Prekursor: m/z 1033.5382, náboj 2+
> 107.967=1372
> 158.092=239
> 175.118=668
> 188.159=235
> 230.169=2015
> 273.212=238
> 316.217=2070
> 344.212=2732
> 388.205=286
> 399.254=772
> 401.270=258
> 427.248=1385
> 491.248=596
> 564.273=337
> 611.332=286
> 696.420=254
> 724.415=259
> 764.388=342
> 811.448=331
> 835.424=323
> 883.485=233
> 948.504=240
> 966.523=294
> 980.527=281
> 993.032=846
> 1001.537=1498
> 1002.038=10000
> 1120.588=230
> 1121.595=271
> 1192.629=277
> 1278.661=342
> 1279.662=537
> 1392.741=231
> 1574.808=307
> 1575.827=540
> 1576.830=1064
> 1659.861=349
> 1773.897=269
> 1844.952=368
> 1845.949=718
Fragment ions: y1 = 175.118; y6 = 564.273; y8 = 764.388; y9 = 835.424; y10 = 948.504; y12 = 1120.588; y14 = 1278.661; y17 = 1575.827; b1 = 344.212; b2 = 491.248; y1-NH3 = 158.092; b2-CH4SO = 427.248; b4-CH4SO = 611.332; b5-CH4SO = 724.415; b6-CH4SO = 811.448; a1 = 316.217; prec-CH4SO++ = 1001.537; whole tag = 230.169; y12 iso1 = 1121.595; y14 iso1 = 1279.662
Possible peptides: {"(+229.16)-NM(+15.99)PSLSAATLASLGGTSSR": "99%"}
Modifications: a TMT 6/10/11-plex tag on the N-terminus and oxidation on M2; Chemical formula: C82[13C]4H149N24[15N]O31S; Monoisotopic mass: 2065.0677 Da; Cleavages seen: 9 of 18; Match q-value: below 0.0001; Order not fixed by the main ion series: P3-L5, S6-A7, A8-T9, S12-L13, G14-S18

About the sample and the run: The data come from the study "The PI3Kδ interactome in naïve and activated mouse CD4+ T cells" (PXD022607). The sample originates from Mus musculus. Experimental condition: material: CD4+ T cell blasts; extract: streptavidin affinity purification; mixed: p110δ-AviTag vs control pull-down, unstimulated vs TCR-stimulated. For digestion, trypsin was used. Precursors were fragmented using HCD; instrument: Q Exactive Plus.